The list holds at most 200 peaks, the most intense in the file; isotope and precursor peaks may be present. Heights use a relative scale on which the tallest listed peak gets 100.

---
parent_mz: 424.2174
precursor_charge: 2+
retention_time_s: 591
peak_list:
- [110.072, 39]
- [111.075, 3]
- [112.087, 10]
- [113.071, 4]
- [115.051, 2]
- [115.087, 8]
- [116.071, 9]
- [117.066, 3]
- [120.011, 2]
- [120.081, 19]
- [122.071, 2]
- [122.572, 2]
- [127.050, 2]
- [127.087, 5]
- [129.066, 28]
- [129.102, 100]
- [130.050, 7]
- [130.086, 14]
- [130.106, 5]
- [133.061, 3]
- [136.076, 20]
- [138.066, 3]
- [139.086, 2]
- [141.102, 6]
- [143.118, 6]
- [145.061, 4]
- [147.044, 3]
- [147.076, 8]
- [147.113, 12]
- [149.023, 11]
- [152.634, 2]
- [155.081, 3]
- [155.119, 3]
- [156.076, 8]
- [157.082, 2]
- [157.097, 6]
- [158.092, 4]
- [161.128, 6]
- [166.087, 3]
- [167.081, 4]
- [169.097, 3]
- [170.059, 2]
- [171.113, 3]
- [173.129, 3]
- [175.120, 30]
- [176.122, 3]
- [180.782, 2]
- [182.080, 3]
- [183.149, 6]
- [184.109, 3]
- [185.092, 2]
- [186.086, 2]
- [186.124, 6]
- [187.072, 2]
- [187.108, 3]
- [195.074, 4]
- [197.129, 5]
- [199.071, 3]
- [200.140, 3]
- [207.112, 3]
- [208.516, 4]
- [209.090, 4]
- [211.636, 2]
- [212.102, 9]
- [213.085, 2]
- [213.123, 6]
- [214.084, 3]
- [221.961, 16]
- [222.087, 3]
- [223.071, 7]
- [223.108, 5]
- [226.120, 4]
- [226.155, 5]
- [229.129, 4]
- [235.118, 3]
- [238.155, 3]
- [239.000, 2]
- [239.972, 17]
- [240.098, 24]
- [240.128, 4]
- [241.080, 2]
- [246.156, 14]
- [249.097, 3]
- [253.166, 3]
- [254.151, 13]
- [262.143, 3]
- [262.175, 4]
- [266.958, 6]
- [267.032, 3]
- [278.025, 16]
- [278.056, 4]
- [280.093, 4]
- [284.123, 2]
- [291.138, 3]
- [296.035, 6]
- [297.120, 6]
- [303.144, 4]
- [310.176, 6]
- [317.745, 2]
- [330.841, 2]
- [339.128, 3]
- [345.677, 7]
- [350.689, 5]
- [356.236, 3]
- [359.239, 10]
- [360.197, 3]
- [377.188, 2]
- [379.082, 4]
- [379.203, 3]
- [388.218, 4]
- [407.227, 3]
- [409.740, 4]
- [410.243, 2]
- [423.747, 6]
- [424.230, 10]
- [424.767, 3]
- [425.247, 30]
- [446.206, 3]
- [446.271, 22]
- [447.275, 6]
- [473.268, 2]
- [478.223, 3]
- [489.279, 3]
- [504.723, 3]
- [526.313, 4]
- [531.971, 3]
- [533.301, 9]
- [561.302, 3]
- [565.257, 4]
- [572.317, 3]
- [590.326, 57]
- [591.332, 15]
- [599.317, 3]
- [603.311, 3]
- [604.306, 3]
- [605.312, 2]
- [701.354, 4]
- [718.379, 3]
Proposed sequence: EQGSSLAR - 99%
Formula: C33H58N12O14
Calculated mass: 846.4195 Da
Error: +0.8 ppm
Share of listed intensity explained: 24%
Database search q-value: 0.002
Stretches of unproven order: none
Fragment matches:
* 112.087 = Imm-R-17
* 158.092 = y_1-17
* 175.120 = y_1
* 176.122 = y_1 isotope
* 229.129 = y_2-17
* 240.098 = b_2-18
* 241.080 = b_2-17
* 246.156 = y_2
* 297.120 = b_3-18
* 350.689 = y_7-18^2
* 359.239 = y_3
* 446.271 = y_4
* 447.275 = y_4 isotope
* 533.301 = y_5
* 572.317 = y_6-18
* 590.326 = y_6
* 591.332 = y_6 isotope
* 701.354 = y_7-17
* 718.379 = y_7

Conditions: Peptides were generated by digestion with trypsin. Mass spectrometer: Q Exactive. Fragmentation method: HCD.